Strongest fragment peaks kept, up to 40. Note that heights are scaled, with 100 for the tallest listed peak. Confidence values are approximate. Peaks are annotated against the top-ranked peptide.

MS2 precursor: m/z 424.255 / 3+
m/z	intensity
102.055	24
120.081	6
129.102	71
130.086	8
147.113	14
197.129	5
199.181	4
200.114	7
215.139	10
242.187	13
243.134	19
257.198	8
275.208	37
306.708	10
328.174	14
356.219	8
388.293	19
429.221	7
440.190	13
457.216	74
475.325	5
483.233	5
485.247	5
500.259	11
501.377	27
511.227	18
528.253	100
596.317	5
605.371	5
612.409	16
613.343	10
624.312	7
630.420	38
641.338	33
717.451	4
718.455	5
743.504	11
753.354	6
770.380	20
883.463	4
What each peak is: 147.11 [y(1)], 275.21 [y(2)], 388.29 [y(3)], 501.38 [y(4)], 743.50 [y(6)], 129.10 [y(1)-H2O], 130.09 [y(1)-NH3], 257.20 [y(2)-H2O], 356.22 [internal ELI], 102.06 [imm(E)]
Putative peptide: [Acetyl]-IGDISELIIKK (0.80); else [Acetyl]-IGDISLEIIKK (0.10)

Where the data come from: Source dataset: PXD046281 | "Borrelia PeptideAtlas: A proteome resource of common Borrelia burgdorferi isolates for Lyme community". Biological source: Borreliella burgdorferi. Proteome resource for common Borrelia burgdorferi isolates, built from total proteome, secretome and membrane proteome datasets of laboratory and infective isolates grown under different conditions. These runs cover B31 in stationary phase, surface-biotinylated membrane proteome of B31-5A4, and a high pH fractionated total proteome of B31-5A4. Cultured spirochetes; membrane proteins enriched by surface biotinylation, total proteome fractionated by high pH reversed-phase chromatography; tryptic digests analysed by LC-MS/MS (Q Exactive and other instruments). Recorded for this sample: run type: fraction series; strain: B31-5A4; extract: total proteome, high pH reversed-phase fractionation; fraction: fraction 4.